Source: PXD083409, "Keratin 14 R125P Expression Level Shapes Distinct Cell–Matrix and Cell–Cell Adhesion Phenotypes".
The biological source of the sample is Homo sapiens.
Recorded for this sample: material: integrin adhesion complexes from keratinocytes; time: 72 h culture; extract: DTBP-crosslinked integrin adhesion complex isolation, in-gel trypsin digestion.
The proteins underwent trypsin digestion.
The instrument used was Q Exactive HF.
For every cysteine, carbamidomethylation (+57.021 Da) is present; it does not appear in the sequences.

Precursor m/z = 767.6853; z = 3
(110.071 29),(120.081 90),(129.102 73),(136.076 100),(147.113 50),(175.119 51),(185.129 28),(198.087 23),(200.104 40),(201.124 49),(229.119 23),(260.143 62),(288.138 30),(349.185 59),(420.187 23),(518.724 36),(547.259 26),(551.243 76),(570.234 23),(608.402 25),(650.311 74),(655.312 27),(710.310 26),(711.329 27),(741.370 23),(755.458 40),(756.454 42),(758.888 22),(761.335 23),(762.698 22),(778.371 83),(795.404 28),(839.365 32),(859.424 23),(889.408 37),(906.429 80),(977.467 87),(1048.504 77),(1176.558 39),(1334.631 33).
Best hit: [Carbamyl]-MLSTAYEQSAQAAQQVSDSSR
Assignment confidence: 0.55
Annotation: 136.076 -> imm. Y | 977.467 -> y9 | 778.371 -> y7 | 906.429 -> y8 | 1048.504 -> y10 | 551.243 -> y5 | 650.311 -> y6 | 260.143 -> a2 | 349.185 -> y3 | 175.119 -> y1 | 201.124 -> int LS | 200.104 -> int AQ | 1176.558 -> y11 | 889.408 -> y8-NH3 | 1334.631 -> y13 | 839.365 -> b7 | 288.138 -> b2 | 547.259 -> b5